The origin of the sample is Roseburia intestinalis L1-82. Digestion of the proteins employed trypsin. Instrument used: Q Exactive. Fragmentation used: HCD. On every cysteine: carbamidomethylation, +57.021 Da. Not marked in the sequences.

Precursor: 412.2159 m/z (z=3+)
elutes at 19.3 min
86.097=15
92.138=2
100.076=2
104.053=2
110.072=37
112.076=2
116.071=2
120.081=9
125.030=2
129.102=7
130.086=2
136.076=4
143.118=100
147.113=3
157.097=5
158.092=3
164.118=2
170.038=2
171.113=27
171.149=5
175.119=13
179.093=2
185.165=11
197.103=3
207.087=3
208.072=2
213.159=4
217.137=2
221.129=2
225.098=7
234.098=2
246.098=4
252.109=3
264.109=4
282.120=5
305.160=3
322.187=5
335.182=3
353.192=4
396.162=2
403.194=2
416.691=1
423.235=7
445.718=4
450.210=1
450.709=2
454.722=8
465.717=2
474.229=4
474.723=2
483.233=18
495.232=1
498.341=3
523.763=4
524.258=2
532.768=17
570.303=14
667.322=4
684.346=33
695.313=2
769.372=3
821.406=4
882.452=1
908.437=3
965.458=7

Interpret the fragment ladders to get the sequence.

The precursor sits at m/z 412.2159 with charge 3+, so the neutral mass is 1233.626 Da.

y series, read from the C-terminus, beginning at water plus a proton (19.018):
y1 175.119: +156.101 = R
y2 322.187: +147.068 = F
y3 423.235: +101.048 = T
y4 570.303: +147.068 = F
y5 684.346: +114.043 = N
y6 821.406: +137.060 = H
y7 908.437: +87.031 = S
y8 965.458: +57.021 = G
From: last y ion; to: whole peptide (MH+); difference: 269.18 = a gap that could be L/I + R

That gives <269.18>GSHNFTFR; these steps do not settle the rest.

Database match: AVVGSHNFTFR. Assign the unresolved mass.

269.18 = AVV (calculated 269.174)
The peptide's calculated mass is 1233.625 Da.

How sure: 0.99
Fragment ions:
immonium H: 110.07
immonium F: 120.08
VG-28 internal: 129.10
a2: 143.12
VG internal: 157.10
y1-17: 158.09
b2: 171.11
y1: 175.12
SH-28 internal: 197.10
SH-18 internal: 207.09
SH internal: 225.10
HN internal: 252.11
GSH-18 internal: 264.11
GSH internal: 282.12
y2-17: 305.16
y2: 322.19
GSHN internal: 396.16
y3: 423.24
y7-18(2+): 445.72
y7(2+): 454.72
y8-18(2+): 474.23
y8-17(2+): 474.72
y8(2+): 483.23
y9-18(2+): 523.76
y9-17(2+): 524.26
y9(2+): 532.77
y4: 570.30
y5-17: 667.32
y5: 684.35
y6: 821.41
y7: 908.44
y8: 965.46